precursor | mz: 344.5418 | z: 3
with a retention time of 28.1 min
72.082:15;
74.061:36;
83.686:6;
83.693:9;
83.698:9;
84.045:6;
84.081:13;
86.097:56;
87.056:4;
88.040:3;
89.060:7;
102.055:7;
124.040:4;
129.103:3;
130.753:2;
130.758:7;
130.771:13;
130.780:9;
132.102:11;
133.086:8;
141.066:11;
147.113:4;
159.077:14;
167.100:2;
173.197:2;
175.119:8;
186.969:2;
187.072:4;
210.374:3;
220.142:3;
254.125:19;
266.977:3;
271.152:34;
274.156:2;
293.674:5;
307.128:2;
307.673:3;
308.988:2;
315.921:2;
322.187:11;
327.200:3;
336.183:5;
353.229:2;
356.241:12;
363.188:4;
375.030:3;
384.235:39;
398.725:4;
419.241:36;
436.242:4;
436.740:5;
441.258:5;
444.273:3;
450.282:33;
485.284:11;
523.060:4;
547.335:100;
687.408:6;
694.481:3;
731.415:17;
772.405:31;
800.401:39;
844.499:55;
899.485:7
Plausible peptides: {"NRLTPFRK": "98%"}
Modified residues: none
Chemical formula: C46H78N16O11
Intensity explained: 46%
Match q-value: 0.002
Taxon: Homo sapiens
Annotated peaks:
mz,ion
74.061,y(1)++
84.081,Imm-K-NH3
86.097,Imm-L/I
87.056,a(1)
129.103,y(1)-H2O
147.113,y(1)
254.125,b(2)-NH3
271.152,b(2)
356.241,a(3)
384.235,b(3)
450.282,y(3)
485.284,b(4)
547.335,y(4)

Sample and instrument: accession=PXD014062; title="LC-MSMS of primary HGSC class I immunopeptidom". The sample derives from Homo sapiens. Tumor homogenized in CHAPS lysis buffer; MHC class I peptides immunoprecipitated with W6/32 antibody beads, dried; nano-LC C18 56-min gradient on Q Exactive HF, data-dependent top-20 MS/MS. Experimental condition: material: ovarian tumor tissue; clinical group: high-grade serous ovarian carcinoma; extract: MHC class I immunoprecipitated peptides (W6/32). No protease digestion was performed before the peptides were measured. The mass spectrometer was Q Exactive HF.